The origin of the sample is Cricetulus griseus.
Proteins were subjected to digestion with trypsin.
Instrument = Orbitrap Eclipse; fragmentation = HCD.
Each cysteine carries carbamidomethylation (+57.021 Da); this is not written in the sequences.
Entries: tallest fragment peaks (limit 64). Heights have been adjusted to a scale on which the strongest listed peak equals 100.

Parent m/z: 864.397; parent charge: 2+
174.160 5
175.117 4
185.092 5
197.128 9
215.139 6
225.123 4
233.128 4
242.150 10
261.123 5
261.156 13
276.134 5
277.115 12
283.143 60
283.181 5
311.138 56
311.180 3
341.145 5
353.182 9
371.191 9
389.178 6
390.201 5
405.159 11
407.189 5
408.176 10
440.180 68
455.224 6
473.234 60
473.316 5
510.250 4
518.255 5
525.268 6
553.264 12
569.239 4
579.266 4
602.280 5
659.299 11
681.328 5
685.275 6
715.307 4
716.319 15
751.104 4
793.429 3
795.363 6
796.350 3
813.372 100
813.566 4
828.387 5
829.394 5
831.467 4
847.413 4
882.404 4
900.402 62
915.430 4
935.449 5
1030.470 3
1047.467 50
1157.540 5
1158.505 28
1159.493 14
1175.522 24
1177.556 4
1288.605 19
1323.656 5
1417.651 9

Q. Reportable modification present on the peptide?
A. No modifications to list.

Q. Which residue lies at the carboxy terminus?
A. Lysine, written K.

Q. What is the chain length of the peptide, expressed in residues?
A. The peptide is 16 residues long.

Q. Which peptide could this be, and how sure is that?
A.
  YFEIQFSPGGEPDGGK [very high]

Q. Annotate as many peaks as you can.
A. y3 261.156, y5 473.234, y6 602.280, y7 659.299, y8 716.319, y9 813.372, y9++ 407.189, y10 900.402, y11 1047.467, y12 1175.522, y13 1288.605, y14 1417.651, b2 311.138, b3 440.180, b4 553.264, b5 681.328, b6 828.387, b7 915.430, y5-H2O 455.224, y9-H2O 795.363, y9-NH3 796.350, y10-H2O 882.404, y12-NH3 1158.505, y12-H2O++ 579.266, a2 283.143, a4 525.268, int. SP 185.092, int. IQ 242.150, int. QF 276.134, int. FE 277.115, int. PGGE 341.145, int. EIQ-H2O 353.182, int. EIQ 371.191, int. FSPG 389.178, int. FEI 390.201, b6 M+1 829.394

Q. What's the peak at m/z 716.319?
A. The ion y8 gives the peak at m/z 716.319; it corresponds to the last 8 residues (GGEPDGGK), charge 1+.

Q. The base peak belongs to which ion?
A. The ion y9 gives the peak at m/z 813.372; it corresponds to the last 9 residues (PGGEPDGGK), charge 1+.

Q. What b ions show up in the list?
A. b2, b3, b4, b5, b6 and b7.